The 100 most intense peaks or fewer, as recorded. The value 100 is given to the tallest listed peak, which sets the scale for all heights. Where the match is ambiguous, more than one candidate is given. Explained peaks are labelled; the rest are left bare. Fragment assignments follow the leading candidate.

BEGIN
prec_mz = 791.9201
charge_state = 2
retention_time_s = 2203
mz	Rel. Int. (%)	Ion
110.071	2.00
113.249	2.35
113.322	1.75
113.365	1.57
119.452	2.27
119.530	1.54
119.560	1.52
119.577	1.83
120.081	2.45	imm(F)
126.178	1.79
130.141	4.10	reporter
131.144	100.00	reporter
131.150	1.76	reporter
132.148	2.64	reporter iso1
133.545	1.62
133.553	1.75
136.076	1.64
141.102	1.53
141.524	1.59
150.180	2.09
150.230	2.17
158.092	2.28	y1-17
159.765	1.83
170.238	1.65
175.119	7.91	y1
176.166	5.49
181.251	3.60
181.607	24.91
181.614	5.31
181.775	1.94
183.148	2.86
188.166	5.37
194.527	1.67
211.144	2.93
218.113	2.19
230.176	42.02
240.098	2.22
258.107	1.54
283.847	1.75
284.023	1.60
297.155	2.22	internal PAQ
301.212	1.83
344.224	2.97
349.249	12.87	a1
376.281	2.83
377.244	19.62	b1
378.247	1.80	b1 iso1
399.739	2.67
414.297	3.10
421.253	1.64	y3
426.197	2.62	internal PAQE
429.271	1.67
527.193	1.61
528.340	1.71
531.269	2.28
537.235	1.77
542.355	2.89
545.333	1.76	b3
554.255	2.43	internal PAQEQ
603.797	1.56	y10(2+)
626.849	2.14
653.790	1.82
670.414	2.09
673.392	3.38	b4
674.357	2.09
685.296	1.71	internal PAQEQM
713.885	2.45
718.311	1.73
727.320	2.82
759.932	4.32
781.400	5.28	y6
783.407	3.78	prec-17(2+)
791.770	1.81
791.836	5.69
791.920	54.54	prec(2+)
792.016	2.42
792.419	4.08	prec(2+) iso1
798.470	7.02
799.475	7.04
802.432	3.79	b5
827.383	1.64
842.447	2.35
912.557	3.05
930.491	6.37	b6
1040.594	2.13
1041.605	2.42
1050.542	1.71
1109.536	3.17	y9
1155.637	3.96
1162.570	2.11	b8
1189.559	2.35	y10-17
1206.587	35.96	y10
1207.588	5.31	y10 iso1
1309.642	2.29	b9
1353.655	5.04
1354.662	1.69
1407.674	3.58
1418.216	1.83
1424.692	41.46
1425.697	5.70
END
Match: [+229.1629]-FPAQEQMTFVR (0.99)
Formula: C69[13C]4H112N17[15N]O19S; Theoretical neutral mass: 1581.8176 Da; Intensity explained: 52%; Bond coverage: 9 of 10; Source protein: DNA ligase (ligA, Q8XBL5); Position in protein: 315-325

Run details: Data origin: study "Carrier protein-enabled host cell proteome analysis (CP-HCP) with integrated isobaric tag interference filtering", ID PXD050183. Sample organism: Escherichia coli. Recorded for this sample: strain: DH5-alpha; material: cell lysate digest; medium: LB broth. The digesting enzyme was trypsin. Instrument and fragmentation method: Orbitrap Fusion, HCD.